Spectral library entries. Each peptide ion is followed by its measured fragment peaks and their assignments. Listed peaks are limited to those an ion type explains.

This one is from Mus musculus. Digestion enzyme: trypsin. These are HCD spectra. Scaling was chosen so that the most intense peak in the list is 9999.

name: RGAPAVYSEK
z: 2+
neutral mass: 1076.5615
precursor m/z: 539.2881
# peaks
147.113 | 8688 [y1]
240.135 | 2294 [int. APA]
258.145 | 3942 [y2-18]
276.155 | 3090 [y2]
363.188 | 4236 [y3]
453.257 | 3206 [b5]
524.332 | 2193 [a6]
526.253 | 2991 [y4]
530.284 | 3825 [p-18^2]
530.775 | 3939 [p-17^2]
552.326 | 9999 [b6]
687.396 | 2379 [a7]
715.389 | 7846 [b7]
802.422 | 5025 [b8]
903.470 | 3910 [a9]
931.465 | 9055 [b9]
$$$$
Reliability: secure

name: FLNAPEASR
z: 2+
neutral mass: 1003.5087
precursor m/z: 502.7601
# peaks
70.066 | 4177 [immonium P]
84.045 | 1391 [immonium E-18]
86.097 | 7206 [immonium L/I]
87.056 | 922 [immonium N]
102.055 | 1140 [immonium E]
120.081 | 9999 [immonium F]
158.092 | 952 [y1-17]
175.119 | 1417 [y1]
186.087 | 602 [int. NA]
228.134 | 951 [int. LN]
233.165 | 8573 [a2]
261.160 | 2588 [b2]
280.146 | 1443 [y5^2]
333.189 | 676 [y3]
375.202 | 2143 [b3]
542.255 | 520 [y5-17]
559.284 | 7870 [y5]
630.321 | 2995 [y6]
727.337 | 1423 [y7-17]
744.364 | 8817 [y7]
840.425 | 515 [y8-17]
$$$$
Reliability: secure